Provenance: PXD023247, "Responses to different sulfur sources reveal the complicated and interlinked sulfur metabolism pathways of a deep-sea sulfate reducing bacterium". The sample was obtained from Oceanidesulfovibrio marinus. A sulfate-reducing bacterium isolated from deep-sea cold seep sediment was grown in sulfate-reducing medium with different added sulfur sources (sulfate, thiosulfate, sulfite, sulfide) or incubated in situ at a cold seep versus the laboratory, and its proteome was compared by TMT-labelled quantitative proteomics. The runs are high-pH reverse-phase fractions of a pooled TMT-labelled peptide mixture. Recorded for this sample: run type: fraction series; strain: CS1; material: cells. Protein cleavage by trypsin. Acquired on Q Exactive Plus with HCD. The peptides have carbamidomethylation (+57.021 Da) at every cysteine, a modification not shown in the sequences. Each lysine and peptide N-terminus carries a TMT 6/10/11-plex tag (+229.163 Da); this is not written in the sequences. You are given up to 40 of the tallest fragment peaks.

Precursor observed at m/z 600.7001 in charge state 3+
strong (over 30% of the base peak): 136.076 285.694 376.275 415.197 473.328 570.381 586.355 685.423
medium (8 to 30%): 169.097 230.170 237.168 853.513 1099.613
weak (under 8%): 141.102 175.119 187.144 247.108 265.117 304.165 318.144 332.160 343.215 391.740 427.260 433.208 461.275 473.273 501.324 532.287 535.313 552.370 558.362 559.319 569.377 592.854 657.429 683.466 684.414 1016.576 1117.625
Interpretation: GWIVPAYTLPPK - 0.99
Mods: only the fixed ones
Molecular formula: C83[13C]8H140N16[15N]2O19
Mass error: +1.9 ppm
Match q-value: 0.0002
Observed mass: 1799.078 Da
Residues the ladder does not order: G1-W2, P5-A6
Ion assignments:
376.275: y1
473.328: y2
237.168: y2²⁺
570.381: y3
285.694: y3²⁺
683.466: y4
473.273: b2
586.355: b3
685.423: b4
853.513: b6
1016.576: b7
1117.625: b8
552.370: y3-H2O
1099.613: b8-H2O
558.362: a3
657.429: a4
141.102: internal-PA-CO
169.097: internal-PA
247.108: internal-YT-H2O
265.117: internal-YT
332.160: internal-PAY
433.208: internal-PAYT
136.076: imm. Y
230.170: tag ion